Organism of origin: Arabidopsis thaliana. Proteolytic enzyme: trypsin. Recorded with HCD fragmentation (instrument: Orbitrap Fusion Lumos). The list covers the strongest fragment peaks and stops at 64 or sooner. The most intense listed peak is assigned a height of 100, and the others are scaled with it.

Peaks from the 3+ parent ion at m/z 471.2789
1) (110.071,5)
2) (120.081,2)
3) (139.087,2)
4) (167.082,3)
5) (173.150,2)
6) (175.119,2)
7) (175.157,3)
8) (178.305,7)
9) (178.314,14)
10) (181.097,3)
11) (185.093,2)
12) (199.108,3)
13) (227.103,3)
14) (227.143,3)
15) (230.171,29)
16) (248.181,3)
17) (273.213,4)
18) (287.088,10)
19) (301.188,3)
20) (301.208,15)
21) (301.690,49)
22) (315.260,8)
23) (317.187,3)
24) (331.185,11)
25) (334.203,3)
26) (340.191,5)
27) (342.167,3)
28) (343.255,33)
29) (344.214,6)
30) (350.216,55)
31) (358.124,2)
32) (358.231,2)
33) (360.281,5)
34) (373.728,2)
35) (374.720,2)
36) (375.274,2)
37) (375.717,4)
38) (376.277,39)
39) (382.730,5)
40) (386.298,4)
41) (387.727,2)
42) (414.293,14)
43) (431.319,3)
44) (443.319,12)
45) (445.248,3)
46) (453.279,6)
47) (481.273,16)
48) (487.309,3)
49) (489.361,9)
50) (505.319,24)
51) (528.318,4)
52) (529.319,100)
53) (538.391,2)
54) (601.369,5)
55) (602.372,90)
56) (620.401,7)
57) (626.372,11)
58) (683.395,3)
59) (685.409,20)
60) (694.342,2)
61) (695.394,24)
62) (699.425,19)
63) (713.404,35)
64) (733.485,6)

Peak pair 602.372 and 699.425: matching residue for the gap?
That is a gap of 97.053, so it matches proline (P) (residue mass 97.053).

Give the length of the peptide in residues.
It has 9 residues.

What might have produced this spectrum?
[TMT6plex]-ALDPSPPEK[TMT6plex] [secure]

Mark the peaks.
167.082 -> int. PS-H2O | 185.093 -> int. PS | 199.108 -> int. PE-CO | 227.103 -> int. PE | 230.171 -> tag ion | 273.213 -> a1 | 301.208 -> b1 | 301.690 -> y3++ | 350.216 -> y4++ | 376.277 -> y1 | 386.298 -> a2 | 414.293 -> b2 | 487.309 -> y2-H2O | 505.319 -> y2 | 529.319 -> b3 | 602.372 -> y3 | 626.372 -> b4 | 685.409 -> a5 | 695.394 -> b5-H2O | 699.425 -> y4 | 713.404 -> b5

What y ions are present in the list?
y1, y2, y3 and y4.

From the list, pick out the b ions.
b1, b2, b3, b4 and b5.

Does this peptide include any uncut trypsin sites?
No site was missed.

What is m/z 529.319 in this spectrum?
What appears at m/z 529.319 is b3, namely the first 3 residues (ALD), charge 1+.